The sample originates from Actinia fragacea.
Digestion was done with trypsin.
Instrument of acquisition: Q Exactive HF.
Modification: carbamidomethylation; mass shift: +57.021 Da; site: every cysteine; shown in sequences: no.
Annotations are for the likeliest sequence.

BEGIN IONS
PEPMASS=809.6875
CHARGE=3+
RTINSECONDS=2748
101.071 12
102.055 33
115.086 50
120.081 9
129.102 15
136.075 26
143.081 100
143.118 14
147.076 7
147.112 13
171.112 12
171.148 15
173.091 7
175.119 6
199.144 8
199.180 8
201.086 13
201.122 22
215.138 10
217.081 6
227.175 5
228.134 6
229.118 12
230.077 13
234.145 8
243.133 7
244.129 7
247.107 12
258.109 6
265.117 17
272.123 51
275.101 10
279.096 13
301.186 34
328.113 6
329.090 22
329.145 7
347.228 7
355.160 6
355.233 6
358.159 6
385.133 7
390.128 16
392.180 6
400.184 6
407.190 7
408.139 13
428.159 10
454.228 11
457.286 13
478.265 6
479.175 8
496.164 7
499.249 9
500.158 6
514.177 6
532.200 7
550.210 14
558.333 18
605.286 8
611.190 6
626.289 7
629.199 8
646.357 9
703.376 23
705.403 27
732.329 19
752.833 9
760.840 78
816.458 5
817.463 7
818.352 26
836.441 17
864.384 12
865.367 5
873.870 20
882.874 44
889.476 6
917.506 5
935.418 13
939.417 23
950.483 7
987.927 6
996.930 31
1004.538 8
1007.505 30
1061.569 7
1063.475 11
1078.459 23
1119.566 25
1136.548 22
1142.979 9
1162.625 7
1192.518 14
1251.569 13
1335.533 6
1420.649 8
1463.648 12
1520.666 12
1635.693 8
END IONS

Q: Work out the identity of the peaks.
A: y1 +K = 147.112 | y3 +PG = 301.186 | y4 +R = 457.286 | y5 +T = 558.333 | y6 +F = 705.403 | y7 +M = 836.441 | y8 +N = 950.483 | y9 +G = 1007.505 | y10 +E = 1136.548 | y11 +D = 1251.569 | y11^2+ = 626.289 | y13 +PD = 1463.648 | y13^2+ = 732.329 | y14 +G = 1520.666 | y14^2+ = 760.840 | y15 +D = 1635.693 | y15^2+ = 818.352 | y16^2+ +E = 882.874 | y17^2+ +I = 939.417 | y18^2+ +D = 996.930 | y19^2+ +Y = 1078.459 | y20^2+ +E = 1142.979 | b2 +AA = 143.081 | b3 +E = 272.123 | b5 +YD = 550.210 | y1-H2O = 129.102 | y16-H2O^2+ = 873.870 | y18-H2O^2+ = 987.927 | b5-H2O = 532.200 | a2 = 115.086 | a3 = 244.129 | internal AE-CO = 173.091 | internal AE = 201.086 | internal DI-CO = 201.122 | internal IE-CO = 215.138 | internal DI = 229.118 | internal IE = 243.133 | internal YD = 279.096 | internal PDD = 328.113 | internal DIE = 358.159 | internal DGPD = 385.133 | internal EYD-H2O = 390.128 | internal YDI = 392.180 | internal EYD = 408.139 | internal AEYD = 479.175 | internal PDDEG = 514.177 | immonium E = 102.055 | immonium F = 120.081 | immonium Y = 136.075

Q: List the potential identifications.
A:
1. AAEYDIEDGPDDEGNMFTRPGK 99%

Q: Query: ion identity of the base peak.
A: For m/z 143.081, the assignment is b2: the first 2 residues (AA), charge 1+.

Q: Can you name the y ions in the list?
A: y1, y3, y4, y5, y6, y7, y8, y9, y10, y11, y13, y14, y15, y16, y17, y18, y19 and y20.

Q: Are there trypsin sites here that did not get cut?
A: No missed cleavages.

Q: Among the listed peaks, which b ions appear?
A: b2, b3 and b5.